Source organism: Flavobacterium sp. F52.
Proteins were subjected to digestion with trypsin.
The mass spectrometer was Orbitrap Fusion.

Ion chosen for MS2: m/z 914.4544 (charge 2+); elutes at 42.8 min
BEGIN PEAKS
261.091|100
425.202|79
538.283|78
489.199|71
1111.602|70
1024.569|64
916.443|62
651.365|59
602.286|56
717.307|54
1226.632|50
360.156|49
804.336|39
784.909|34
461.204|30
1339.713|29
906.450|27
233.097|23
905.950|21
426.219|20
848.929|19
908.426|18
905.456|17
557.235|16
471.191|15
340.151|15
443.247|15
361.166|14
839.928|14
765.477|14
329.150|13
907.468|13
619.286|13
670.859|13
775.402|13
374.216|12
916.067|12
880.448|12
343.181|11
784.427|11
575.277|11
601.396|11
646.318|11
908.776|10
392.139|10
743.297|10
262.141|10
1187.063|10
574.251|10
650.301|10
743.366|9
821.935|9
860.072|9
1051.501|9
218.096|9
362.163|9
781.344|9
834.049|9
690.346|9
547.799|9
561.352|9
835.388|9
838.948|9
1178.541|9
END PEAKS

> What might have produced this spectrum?
MEVELDSPYILLYDK (confident, 99%)

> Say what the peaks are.
b2+ at 261.091; y3+ at 425.202; y4+ at 538.283; b4+ at 489.199; y9+ at 1111.602; y8+ at 1024.569; y5+ at 651.365; b5+ at 602.286; b6+ at 717.307; y10+ at 1226.632; b3+ at 360.156; b7+ at 804.336; a4+ at 461.204; y11+ at 1339.713; prec-NH3++ isotope at 906.450; a2+ at 233.097; prec-NH3++ at 905.950; y14++ at 848.929; prec-H2O++ at 905.456; b4-H2O+ at 471.191; y14-H2O++ at 839.928; y13-H2O++ at 775.402; y13++ at 784.427; y2+ at 262.141; y9-NH3++ at 547.799

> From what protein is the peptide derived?
Chaperonin GroEL (groEL, A0A444W1C7, Flavobacterium anhuiense), residues 211 to 225 (not unique: other genes encoding it, 1).

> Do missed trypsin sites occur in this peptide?
The peptide contains none.